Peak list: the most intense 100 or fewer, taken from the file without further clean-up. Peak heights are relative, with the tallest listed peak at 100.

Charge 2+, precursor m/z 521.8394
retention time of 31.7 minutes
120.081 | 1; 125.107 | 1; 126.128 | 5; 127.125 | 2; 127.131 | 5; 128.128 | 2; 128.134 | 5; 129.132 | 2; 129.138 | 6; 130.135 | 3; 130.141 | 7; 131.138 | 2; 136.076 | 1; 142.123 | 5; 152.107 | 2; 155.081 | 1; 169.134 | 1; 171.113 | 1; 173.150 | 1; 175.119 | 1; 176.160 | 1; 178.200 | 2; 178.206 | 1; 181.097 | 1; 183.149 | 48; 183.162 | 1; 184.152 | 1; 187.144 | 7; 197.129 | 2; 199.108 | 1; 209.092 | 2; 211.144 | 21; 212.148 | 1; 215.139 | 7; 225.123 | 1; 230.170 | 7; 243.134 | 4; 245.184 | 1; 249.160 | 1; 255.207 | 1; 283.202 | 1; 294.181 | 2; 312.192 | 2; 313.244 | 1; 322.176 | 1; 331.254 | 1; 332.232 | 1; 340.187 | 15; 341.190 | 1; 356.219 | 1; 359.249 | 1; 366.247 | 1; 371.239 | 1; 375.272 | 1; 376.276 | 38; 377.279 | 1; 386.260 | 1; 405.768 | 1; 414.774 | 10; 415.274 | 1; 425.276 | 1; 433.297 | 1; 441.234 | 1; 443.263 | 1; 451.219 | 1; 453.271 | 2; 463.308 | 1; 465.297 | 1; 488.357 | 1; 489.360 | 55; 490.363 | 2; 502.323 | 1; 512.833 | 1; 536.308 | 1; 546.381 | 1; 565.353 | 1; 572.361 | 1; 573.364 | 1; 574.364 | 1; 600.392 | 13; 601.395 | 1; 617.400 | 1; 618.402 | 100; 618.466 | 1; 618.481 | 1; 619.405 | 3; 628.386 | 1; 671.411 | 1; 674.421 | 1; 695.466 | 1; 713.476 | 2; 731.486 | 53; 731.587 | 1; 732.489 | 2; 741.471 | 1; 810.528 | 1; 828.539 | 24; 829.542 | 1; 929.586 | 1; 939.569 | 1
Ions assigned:
126.128 → tag reporter
127.125 → tag reporter
127.131 → tag reporter
128.128 → tag reporter
128.134 → tag reporter
129.132 → tag reporter
129.138 → tag reporter
130.135 → tag reporter
130.141 → tag reporter
131.138 → tag reporter
171.113 → TP-28 internal
181.097 → TP-18 internal
183.149 → PL-28 internal
184.152 → PL-28 internal+i
187.144 → a2
197.129 → b2-18
199.108 → TP internal
211.144 → PL internal
212.148 → PL internal+i
215.139 → b2
225.123 → LE-18 internal
230.170 → cleaved tag
243.134 → LE internal
294.181 → b3-18
312.192 → b3
322.176 → PLE-18 internal
340.187 → PLE internal
341.190 → PLE internal+i
356.219 → LEL internal
359.249 → y1-17
366.247 → y4(2+)
376.276 → y1
377.279 → y1+i
405.768 → y5-18(2+)
414.774 → y5(2+)
415.274 → y5(2+)+i
425.276 → b4
441.234 → TPLE internal
453.271 → PLEL internal
465.297 → y6(2+)
489.360 → y2
490.363 → y2+i
512.833 → precursor-18(2+)
536.308 → b5-18
600.392 → y3-18
601.395 → y3-18+i
618.402 → y3
619.405 → y3+i
713.476 → y4-18
731.486 → y4
732.489 → y4+i
810.528 → y5-18
828.539 → y5
829.542 → y5+i
929.586 → y6
Best hit: LTPLELK[TMT6plex]
P(correct): 99%
Modifications: a TMT 6/10/11-plex tag on K7
Molecular formula: C46[13C]4H88N9[15N]O13
Calculated mass: 1041.6637 Da
Precursor error: +0.5 ppm
Share of listed intensity explained: 93%
Bonds covered: 6 of 6
Neutral mass: 1041.664 Da
Order not shown by the fragments: none

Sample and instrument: Material from Mus musculus was analysed. Experimental condition: run type: fraction series; material: liver; genotype: Hlcs floxed; time: 24 h fasted; tmt mix: eGFP-injected control and iCre-injected Hlcs liver knockout; fraction: 1. Proteolysis: trypsin. Tandem mass spectra were obtained on Orbitrap Fusion Lumos by means of HCD fragmentation.